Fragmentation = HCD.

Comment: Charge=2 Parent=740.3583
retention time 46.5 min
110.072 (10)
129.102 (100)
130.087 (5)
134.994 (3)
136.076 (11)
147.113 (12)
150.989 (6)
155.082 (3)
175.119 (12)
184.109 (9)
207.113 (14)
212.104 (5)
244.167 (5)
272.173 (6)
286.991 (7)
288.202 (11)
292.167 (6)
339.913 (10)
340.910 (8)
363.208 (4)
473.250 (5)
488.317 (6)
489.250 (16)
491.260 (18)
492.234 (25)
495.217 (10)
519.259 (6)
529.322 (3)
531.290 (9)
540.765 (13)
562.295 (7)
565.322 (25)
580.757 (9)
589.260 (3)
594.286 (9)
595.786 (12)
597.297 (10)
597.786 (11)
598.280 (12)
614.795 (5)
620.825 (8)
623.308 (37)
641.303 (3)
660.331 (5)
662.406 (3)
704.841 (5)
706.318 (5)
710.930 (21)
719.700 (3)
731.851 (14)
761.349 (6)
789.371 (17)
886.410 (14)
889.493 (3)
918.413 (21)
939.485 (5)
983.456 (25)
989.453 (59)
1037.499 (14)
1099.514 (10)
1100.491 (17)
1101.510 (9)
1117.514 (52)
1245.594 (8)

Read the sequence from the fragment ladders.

The 2+ precursor at m/z 740.3583 corresponds to a neutral mass of 1478.702 Da.

y series, reading in from the C-terminus, initial value water plus a proton (19.018):
y1 175.119: +156.101 = R
y2 288.202: +113.083 = L/I
y4 531.290: +243.088 = perhaps D + Q, or E + N, or G + W (order unknown)
y5 660.331: +129.041 = E
y6 789.371: +129.040 = E
y7 918.413: +129.042 = E
y8 989.453: +71.040 = A
y9 1117.514: +128.061 = Q
y10 1245.594: +128.080 = K
Delta (MH+ - last y): 234.12 = perhaps A + Y, or F + S, or H + P (order unknown)

b-ion series, N-terminus onward, starting at 1.007 (a proton):
b? 363.208: +362.201 = an open gap
b? 491.260: +128.052 = Q
b? 562.295: +71.035 = A

The steps fix [234.12 Da]KQAEEE[243.088 Da]LR, where a mass stands for residues that they leave open. Any L could be I.

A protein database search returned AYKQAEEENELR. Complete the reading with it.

AY weighs 234.100, for the gap of 234.12.
NE weighs 243.086, for the gap of 243.088.
Peptide mass: 1478.700 Da (calculated).

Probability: 99%
Fragment ions:
- 136.08: imm. Y
- 175.12: y1
- 207.11: a2
- 288.20: y2
- 292.17: internal YK
- 363.21: b3
- 473.25: b4-H2O
- 491.26: b4
- 531.29: y4
- 562.30: b5
- 614.80: y10-NH3^2
- 623.31: y10^2
- 660.33: y5
- 704.84: y11^2
- 731.85: prec-NH3^2
- 789.37: y6
- 918.41: y7
- 989.45: y8
- 1099.51: y9-H2O
- 1100.49: y9-NH3
- 1117.51: y9
- 1245.59: y10